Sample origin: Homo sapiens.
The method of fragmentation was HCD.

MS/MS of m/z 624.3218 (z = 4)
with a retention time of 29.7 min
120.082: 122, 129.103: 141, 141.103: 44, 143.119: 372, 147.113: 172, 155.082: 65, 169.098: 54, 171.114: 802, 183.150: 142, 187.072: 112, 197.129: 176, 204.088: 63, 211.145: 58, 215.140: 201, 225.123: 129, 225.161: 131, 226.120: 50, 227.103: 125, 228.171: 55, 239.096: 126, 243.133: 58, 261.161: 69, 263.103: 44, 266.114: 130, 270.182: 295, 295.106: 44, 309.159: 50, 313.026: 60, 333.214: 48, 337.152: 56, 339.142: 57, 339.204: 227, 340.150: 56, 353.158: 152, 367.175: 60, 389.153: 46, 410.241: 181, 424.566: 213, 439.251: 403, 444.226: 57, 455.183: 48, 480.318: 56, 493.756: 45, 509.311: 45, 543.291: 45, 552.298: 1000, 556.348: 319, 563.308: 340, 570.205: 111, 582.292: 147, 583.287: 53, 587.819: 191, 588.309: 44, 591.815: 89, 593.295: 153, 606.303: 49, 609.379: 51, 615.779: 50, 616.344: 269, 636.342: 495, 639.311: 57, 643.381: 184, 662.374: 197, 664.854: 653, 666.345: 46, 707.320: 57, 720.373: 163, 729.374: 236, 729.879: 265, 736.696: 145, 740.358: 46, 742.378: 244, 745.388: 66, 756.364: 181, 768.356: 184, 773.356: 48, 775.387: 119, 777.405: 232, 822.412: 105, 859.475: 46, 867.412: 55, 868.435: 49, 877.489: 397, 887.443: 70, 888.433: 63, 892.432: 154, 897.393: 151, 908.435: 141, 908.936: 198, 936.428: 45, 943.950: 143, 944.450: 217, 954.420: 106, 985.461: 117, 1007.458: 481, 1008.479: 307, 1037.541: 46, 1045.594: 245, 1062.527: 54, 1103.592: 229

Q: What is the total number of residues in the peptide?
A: Length: 25 residues.

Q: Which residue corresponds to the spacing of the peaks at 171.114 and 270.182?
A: Gap of 99.068 observed, consistent with residue mass 99.068 for valine (V).

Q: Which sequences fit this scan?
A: AVVPLQAGDGEEGPAPEPHSPPSKK
Assignment confidence: very strong

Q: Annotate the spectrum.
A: 129.103: y1-H2O | 141.103: internal PA-CO | 143.119: a2 | 147.113: y1 | 155.082: internal GP | 169.098: internal PA | 171.114: b2 | 183.150: internal PL-CO | 187.072: internal GE | 197.129: internal VP | 211.145: internal PL | 226.120: internal GPA | 227.103: internal PE | 270.182: b3 | 339.204: internal PLQ | 410.241: internal PLQA | 424.566: y12+++ | 439.251: y8++ | 480.318: b5 | 543.291: y10-H2O++ | 552.298: y10++ | 556.348: y5 | 582.292: internal PLQAGD | 587.819: y11++ | 636.342: y12++ | 643.381: y6 | 664.854: y13++ | 720.373: y14-H2O++ | 729.374: y14++ | 729.879: y14++ isotope | 742.378: y22+++ | 775.387: y23+++ | 822.412: y16++ | 859.475: y8-H2O | 877.489: y8 | 908.435: y18++ | 908.936: y18++ isotope | 943.950: y19++ | 944.450: y19++ isotope | 1037.541: b11 | 1103.592: y10

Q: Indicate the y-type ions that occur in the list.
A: y1, y5, y6, y8, y10, y11, y12, y13, y14, y16, y18, y19, y22 and y23.

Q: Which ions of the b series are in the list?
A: b2, b3, b5 and b11.

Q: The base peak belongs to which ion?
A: At m/z 552.298: y10++, corresponding to the last 10 residues (PEPHSPPSKK), charge 2+.